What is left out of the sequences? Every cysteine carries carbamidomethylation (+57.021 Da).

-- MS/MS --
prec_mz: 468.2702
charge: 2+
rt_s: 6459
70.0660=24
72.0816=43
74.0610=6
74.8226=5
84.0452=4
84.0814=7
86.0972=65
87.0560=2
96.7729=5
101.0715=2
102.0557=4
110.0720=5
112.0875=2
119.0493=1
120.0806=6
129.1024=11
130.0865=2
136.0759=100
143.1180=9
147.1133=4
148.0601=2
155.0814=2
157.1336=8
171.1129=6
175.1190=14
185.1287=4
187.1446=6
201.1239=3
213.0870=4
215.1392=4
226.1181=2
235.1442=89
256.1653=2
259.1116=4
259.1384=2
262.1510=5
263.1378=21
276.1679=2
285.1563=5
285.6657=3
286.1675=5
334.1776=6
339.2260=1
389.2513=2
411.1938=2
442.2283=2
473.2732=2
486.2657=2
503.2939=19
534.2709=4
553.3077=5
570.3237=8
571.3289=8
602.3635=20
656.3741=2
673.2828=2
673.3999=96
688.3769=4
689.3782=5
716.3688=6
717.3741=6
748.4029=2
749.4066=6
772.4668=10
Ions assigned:
y1 +R	175.1190
y2 +T	276.1679
y3 +L	389.2513
y4 +N	503.2939
y5 +V	602.3635
y6 +A	673.3999
y7 +V	772.4668
b2 +YV	263.1378
b3 +A	334.1776
y2-NH3	259.1384
y4-NH3	486.2657
y6-NH3	656.3741
a2	235.1442
VA-CO internal	143.1180
VA internal	171.1129
LT-CO internal	187.1446
LT internal	215.1392
AVN internal	285.1563
imm. V	72.0816
imm. T	74.0610
imm. L/I	86.0972
imm. N	87.0560
imm. R-NH3	112.0875
imm. Y	136.0759
Likeliest peptide: YVAVNLTR
Match confidence: almost certain
Modified residues: none
Calculated monoisotopic mass: 934.5236 Da
Precursor mass error: +2.4 ppm
Neutral mass: 934.526 Da

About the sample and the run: The enzyme used for digestion was trypsin. Acquisition: HCD on Q Exactive.